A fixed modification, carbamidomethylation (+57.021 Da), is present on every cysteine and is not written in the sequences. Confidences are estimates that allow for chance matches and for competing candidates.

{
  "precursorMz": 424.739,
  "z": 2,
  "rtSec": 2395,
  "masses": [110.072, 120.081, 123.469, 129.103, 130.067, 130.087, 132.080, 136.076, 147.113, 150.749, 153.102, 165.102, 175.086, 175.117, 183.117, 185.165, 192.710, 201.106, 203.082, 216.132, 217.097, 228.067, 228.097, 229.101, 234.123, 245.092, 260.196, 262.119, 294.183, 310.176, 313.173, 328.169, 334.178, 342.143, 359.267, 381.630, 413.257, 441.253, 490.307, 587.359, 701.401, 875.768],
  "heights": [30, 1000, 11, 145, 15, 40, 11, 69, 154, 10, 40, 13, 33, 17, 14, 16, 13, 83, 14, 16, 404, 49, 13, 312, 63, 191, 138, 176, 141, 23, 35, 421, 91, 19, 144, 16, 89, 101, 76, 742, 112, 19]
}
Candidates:
1) FNPMVLK (secure, 99%)
Elemental formula: C40H65N9O9S
Calculated mass: 847.4626 Da
Bonds covered: 6 of 6
Matched peaks: 120.081 (imm F), 587.359 (y5), 328.169 (internal PMV), 229.101 (internal PM), 245.092 (b2-NH3), 262.119 (b2), 147.113 (y1), 129.103 (y1-H2O), 359.267 (y3), 294.183 (y5 2+), 260.196 (y2), 701.401 (y6), 441.253 (internal PMVL), 201.106 (internal PM-CO), 490.307 (y4), 234.123 (a2), 130.087 (y1-NH3), 342.143 (b3-NH3)

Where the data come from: Sample source (organism): Homo sapiens. The experiment used HCD for fragmentation.